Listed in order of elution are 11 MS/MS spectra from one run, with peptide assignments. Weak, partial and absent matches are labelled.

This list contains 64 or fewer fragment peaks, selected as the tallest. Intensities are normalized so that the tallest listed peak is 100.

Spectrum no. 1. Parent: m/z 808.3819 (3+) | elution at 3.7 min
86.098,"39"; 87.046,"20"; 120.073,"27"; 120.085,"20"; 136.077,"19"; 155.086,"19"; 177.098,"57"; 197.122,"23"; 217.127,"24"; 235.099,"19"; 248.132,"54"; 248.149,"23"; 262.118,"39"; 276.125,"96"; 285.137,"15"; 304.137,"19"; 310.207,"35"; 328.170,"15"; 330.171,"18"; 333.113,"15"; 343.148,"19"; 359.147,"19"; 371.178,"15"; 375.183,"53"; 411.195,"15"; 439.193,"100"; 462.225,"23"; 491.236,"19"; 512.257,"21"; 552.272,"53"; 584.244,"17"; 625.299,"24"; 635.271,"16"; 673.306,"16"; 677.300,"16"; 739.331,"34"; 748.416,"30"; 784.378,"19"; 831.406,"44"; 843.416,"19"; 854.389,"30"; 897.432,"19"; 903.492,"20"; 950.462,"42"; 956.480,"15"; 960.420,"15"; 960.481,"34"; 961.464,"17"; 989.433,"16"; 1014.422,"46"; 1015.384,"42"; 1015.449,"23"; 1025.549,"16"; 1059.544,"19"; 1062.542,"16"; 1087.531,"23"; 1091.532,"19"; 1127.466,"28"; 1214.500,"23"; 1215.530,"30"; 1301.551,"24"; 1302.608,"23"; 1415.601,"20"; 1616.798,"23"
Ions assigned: 462.225: y4 | 625.299: y5 +Y | 739.331: y6 +N | 1127.466: y9 +IC[+57.0215]D | 1214.500: y10 +S | 1301.551: y11 +S | 1415.601: y12 +N | 439.193: b3 +[+57.0215]-FAY | 552.272: b4 +I | 748.416: b6 +PV | 304.137: y5-H2O^2 | 177.098: a1 | 411.195: a3 | 310.207: int(IPV) | 86.098: imm L/I | 136.077: imm Y
Hits:
1) [+57.0215]-FAYIPVIFNSSIC[+57.0215]DNYSAER, probability 0.75
2) something unlisted, probability 0.25
Observed mass: 2422.124 Da

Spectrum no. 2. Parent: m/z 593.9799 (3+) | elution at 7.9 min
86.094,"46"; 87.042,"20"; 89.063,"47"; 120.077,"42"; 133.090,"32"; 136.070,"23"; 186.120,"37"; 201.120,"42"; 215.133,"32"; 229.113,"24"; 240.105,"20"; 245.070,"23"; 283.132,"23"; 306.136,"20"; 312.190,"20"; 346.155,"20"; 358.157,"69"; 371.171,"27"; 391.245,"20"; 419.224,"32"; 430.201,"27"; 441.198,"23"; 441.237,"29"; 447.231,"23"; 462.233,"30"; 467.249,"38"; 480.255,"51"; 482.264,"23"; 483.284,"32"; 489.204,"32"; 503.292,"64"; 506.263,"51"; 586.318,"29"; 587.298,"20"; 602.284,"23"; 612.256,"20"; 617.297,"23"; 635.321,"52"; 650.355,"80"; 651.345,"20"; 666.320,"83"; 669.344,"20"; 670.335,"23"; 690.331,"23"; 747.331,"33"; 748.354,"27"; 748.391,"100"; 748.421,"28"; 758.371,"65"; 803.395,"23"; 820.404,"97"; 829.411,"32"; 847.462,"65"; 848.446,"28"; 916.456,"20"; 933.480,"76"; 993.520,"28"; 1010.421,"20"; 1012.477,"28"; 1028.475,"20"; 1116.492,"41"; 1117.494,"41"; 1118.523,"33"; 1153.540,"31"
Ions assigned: 391.245: y3 +MLK | 506.263: y4 +D | 748.391: y6 +LE | 847.462: y7 +V | 447.231: b3 +[+57.0215]-FNK | 820.404: b6 +PFE | 933.480: b7 +L | 467.249: b7^2 | 617.297: y5-H2O | 430.201: b3-NH3 | 916.456: b7-NH3 | 489.204: int(LEDM) | 86.094: imm L/I
Hits:
1) [+57.0215]-FNKPFELVLEDMLK, probability 0.25
2) FNK[+57.0215]PFELVLEDMLK, probability 0.10
3) something unlisted, probability 0.65
Too few site-determining ions to place the modification firmly.
Observed mass: 1778.918 Da

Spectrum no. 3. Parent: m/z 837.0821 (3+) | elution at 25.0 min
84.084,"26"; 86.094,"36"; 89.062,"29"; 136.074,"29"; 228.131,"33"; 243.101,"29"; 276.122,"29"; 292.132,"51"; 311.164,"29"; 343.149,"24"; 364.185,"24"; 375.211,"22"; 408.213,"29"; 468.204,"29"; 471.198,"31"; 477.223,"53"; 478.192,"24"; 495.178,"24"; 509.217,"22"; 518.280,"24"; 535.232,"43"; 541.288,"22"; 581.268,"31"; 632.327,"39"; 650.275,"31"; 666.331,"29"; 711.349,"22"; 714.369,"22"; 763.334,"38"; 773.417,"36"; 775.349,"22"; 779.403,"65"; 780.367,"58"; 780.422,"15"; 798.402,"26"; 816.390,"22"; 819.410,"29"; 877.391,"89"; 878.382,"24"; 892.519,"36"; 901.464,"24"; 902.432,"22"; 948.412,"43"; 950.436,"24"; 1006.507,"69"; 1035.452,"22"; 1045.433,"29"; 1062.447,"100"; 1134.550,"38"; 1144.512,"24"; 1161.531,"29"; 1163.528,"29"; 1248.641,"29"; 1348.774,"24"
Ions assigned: 518.280: y4 | 632.327: y5 +N | 779.403: y6 +F | 1006.507: y8 +NI | 477.223: b4 | 948.412: b8 | 1062.447: b9 +N | 1161.531: b10 +V | 581.268: b10^2 | 1045.433: b9-NH3 | 1144.512: b10-NH3 | 763.334: int(PH[+57.0215]NEDL) | 86.094: imm L/I
Hits:
1) NAPH[+57.0215]NEDLNVTLQNIFNEIEK, probability 0.20
2) [+57.0215]-NAPHNEDLNVTLQNIFNEIEK, probability 0.15
3) something unlisted, probability 0.65
Too few site-determining ions to place the modification firmly.
Observed mass: 2508.224 Da

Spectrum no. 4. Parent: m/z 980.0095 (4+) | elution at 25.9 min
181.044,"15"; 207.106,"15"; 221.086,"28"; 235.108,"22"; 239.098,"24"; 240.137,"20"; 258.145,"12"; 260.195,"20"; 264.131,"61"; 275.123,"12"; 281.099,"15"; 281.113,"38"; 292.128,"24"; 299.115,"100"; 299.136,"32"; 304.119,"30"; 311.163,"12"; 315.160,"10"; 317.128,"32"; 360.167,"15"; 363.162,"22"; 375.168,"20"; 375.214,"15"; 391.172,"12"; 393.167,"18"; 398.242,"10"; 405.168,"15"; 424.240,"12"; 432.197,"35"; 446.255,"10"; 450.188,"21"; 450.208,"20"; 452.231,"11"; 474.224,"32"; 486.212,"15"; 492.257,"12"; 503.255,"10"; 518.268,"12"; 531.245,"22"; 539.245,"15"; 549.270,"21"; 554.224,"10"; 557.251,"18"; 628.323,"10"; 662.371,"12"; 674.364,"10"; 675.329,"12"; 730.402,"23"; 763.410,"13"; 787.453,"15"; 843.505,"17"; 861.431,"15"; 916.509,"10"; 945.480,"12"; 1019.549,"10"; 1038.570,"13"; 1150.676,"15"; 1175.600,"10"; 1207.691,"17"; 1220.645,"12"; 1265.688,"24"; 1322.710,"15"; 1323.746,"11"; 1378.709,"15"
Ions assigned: 260.195: y2 +IK | 446.255: y4 +AD | 730.402: y7 +GNI | 843.505: y8 +L | 1150.676: y11 +GIH | 1265.688: y12 +N[+0.9840] | 1220.645: y36^3 | 258.145: b3 +TGV | 240.137: b3-H2O | 674.364: b7-NH3
Hits:
1) TGVKAYASVTTTSDVAVQSGSLSNLTLN[+0.9840]GIHLGNIADIK, probability 0.45
2) something unlisted, probability 0.55
Observed mass: 3916.009 Da

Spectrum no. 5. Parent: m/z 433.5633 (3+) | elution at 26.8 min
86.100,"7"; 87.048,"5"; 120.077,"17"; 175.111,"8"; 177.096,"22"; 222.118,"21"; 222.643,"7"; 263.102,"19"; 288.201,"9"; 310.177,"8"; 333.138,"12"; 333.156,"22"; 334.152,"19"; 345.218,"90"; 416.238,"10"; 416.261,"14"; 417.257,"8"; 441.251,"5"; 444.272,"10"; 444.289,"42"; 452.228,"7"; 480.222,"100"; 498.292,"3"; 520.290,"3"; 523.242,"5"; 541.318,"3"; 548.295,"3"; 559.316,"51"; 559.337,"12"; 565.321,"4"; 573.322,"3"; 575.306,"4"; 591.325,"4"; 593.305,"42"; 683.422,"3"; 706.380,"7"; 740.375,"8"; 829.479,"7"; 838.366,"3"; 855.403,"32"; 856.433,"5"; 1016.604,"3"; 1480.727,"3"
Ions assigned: 288.201: y2 +LR | 345.218: y3 +G | 444.289: y4 +V | 559.316: y5 +D | 706.380: y6 +F | 333.156: b2 +[+57.0215]-FQ | 480.222: b3 +F | 593.305: b4 +L | 740.375: b5 +F | 855.403: b6 +D | 541.318: y5-H2O | 575.306: b4-H2O | 838.366: b6-NH3 | 452.228: a3 | 263.102: int(FD) | 120.077: imm F
Hits:
1) [+57.0215]-FQFLFDVGLR, probability 0.75
2) something unlisted, probability 0.25
Observed mass: 1297.668 Da

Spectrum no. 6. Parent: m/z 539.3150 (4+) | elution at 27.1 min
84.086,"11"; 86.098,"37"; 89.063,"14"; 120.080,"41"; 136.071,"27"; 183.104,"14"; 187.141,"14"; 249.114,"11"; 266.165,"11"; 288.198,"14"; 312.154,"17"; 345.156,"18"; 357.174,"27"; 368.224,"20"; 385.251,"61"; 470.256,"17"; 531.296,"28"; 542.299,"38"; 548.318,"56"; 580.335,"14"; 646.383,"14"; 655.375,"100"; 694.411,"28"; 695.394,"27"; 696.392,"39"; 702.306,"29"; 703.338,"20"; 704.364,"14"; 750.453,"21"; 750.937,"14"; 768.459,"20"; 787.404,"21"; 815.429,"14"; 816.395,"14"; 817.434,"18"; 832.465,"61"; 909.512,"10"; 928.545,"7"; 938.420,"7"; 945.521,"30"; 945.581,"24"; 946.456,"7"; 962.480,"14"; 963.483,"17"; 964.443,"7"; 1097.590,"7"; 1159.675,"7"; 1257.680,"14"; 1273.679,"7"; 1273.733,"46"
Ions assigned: 531.296: y4 | 832.465: y7 +STL | 1159.675: y10 +TIL | 580.335: y10^2 | 1273.733: y11 +N | 750.453: y13^2 +IL | 928.545: y16^2 +NEI | 542.299: b4 | 655.375: b5 +I | 768.459: b6 +I | 815.429: y7-NH3 | 385.251: a3 | 357.174: int(LNE) | 86.098: imm L/I
Hits:
1) [+57.0215]-KLNEIILNTILSTLNNRK, probability 0.35
2) something unlisted, probability 0.65
Observed mass: 2153.231 Da

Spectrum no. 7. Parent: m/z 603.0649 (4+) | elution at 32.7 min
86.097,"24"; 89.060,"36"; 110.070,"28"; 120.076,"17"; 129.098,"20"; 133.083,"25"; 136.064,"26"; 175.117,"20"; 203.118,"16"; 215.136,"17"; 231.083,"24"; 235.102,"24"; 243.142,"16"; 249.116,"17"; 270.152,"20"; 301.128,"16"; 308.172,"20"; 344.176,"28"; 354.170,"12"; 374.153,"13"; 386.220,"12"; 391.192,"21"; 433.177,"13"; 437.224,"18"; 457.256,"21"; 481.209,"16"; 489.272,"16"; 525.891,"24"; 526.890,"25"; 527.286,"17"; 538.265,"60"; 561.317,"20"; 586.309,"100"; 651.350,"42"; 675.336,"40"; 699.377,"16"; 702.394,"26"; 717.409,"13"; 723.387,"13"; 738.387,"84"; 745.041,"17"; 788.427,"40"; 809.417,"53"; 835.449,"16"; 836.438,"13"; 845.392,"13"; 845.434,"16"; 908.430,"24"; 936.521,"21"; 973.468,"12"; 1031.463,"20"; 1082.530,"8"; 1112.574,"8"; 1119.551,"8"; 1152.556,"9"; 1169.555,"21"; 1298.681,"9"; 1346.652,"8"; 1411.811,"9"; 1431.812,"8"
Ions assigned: 175.117: y1 +R | 391.192: y3 +TD | 538.265: y4 +F | 651.350: y5 +L | 738.387: y6 +S | 809.417: y7 +A | 1082.530: y9 +C[+57.0215]L | 1169.555: y10 +S | 243.142: b2 +[+57.0215]-GK | 586.309: b5 +TEL | 836.438: b14^2 | 936.521: b16^2 +SL | 1152.556: y10-NH3 | 86.097: imm L/I | 110.070: imm H
Hits:
1) [+57.0215]-GKTELIHYIKSC[+57.0215]LASLFTDR, probability 0.30
2) GKTELIH[+57.0215]YIKSC[+57.0215]LASLFTDR, probability 0.15
3) GKTE[+57.0215]LIHYIKSC[+57.0215]LASLFTDR, probability 0.10
4) GK[+57.0215]TELIHYIKSC[+57.0215]LASLFTDR, probability 0.10
5) something unlisted, probability 0.35
Too few site-determining ions to place the modification firmly.
Observed mass: 2408.230 Da

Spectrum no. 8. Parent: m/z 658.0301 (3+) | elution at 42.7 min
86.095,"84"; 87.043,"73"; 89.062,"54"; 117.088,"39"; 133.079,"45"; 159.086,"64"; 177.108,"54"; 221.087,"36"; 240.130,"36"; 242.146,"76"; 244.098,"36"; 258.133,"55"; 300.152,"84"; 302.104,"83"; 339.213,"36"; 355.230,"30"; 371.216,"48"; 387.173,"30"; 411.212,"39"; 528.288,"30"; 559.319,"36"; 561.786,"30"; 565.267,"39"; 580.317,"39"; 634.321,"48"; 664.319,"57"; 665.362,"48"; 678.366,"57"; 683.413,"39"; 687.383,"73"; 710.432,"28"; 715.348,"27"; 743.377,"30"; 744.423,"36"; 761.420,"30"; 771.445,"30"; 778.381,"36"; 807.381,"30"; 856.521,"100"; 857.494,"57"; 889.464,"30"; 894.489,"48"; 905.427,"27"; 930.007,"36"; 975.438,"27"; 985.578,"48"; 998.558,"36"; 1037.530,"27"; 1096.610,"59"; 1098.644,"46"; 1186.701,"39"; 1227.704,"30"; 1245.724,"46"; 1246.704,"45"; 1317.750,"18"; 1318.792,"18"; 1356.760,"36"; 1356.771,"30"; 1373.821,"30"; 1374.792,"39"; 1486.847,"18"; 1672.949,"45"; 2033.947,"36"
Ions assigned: 856.521: y7 | 985.578: y8 +E | 1098.644: y9 +L | 1245.724: y10 +F | 687.383: y11^2 +Q | 1486.847: y12 +I | 1672.949: y13 +W | 894.489: y14^2 +D | 930.007: y15^2 +A | 300.152: b3 +IAD | 1227.704: y10-H2O | 1356.760: y11-NH3 | 86.095: imm L/I
Hits:
1) IADWIQFLEPIKEELK, probability 0.99
Calculated mass: 1971.0717 Da | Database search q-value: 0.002 | Observed mass: 1971.068 Da | Termini: one end was not made by the enzyme

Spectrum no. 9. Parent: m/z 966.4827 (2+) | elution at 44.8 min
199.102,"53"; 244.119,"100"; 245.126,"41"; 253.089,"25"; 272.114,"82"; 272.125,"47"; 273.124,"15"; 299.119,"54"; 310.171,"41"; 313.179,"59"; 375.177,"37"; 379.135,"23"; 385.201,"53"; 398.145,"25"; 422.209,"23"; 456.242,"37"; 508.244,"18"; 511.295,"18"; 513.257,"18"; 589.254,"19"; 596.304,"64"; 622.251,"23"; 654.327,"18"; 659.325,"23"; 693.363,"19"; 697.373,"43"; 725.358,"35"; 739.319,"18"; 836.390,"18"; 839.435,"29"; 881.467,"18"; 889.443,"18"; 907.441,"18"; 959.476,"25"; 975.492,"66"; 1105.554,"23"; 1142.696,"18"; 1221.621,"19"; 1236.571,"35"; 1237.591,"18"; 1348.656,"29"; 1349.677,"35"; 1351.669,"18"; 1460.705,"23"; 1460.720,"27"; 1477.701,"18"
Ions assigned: 310.171: y2 +YK | 596.304: y5 +TGQ | 725.358: y6 +E | 975.492: y8 +HL | 1348.656: y11 +LME | 272.125: b2 +[+57.0215]-DV | 385.201: b3 +L | 456.242: b4 +A | 1477.701: b13-NH3
Hits:
1) [+57.0215]-DVLAQLMEHLETGQYK, probability 0.65
2) D[+57.0215]VLAQLMEHLETGQYK, probability 0.10
3) something unlisted, probability 0.25
Too few site-determining ions to place the modification firmly.
Observed mass: 1930.951 Da

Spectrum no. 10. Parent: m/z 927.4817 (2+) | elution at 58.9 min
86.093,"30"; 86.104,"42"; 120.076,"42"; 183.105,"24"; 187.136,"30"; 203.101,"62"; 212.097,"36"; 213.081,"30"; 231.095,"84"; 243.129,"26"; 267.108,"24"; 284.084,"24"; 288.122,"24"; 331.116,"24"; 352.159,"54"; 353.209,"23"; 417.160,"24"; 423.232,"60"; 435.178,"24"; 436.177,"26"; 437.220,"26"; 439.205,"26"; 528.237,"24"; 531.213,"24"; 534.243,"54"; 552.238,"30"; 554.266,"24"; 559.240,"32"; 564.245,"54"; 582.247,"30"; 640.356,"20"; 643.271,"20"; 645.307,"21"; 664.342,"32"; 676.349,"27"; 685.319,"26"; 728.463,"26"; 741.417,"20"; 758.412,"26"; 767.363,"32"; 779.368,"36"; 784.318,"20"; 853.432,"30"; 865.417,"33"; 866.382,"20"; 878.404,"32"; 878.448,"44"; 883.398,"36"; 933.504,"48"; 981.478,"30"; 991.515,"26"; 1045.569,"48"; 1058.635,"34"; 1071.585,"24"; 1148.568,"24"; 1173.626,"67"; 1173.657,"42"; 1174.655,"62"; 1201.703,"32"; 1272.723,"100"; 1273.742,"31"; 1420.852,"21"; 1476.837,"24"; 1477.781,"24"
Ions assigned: no assignments
Hits: no reliable match
Observed mass: 1852.949 Da

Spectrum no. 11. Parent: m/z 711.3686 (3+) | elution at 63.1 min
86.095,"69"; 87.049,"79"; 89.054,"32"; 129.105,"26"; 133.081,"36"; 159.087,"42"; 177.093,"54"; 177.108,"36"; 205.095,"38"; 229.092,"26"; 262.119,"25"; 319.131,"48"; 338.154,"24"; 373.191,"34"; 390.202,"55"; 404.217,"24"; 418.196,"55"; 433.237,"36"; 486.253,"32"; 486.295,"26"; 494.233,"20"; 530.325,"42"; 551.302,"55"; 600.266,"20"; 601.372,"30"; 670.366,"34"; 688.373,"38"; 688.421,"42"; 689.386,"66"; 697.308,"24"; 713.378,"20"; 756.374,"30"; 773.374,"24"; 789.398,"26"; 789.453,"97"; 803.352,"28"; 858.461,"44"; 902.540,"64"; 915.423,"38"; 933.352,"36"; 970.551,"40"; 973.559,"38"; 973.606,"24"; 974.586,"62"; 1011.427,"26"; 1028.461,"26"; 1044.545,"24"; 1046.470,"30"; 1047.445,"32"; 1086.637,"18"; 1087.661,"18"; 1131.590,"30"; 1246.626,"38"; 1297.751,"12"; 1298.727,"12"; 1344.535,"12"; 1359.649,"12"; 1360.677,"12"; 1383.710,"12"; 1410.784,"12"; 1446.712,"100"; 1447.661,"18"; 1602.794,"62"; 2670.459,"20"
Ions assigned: 530.325: y4 | 601.372: y5 +A | 789.453: y7 +TS | 902.540: y8 +L | 973.559: y9 +A | 1086.637: y10 +I | 933.352: b9 | 1046.470: b10 +L | 1602.794: b16 | 1028.461: b10-H2O | 86.095: imm L/I
Hits:
1) ASGWNESNSLIALTSALIER, probability 0.90
Calculated mass: 2131.0909 Da | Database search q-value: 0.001 | Observed mass: 2131.084 Da | Termini: one end was not made by the enzyme

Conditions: Experimental condition: organism: Helicobacter pylori. The peptides come from proteins digested with trypsin.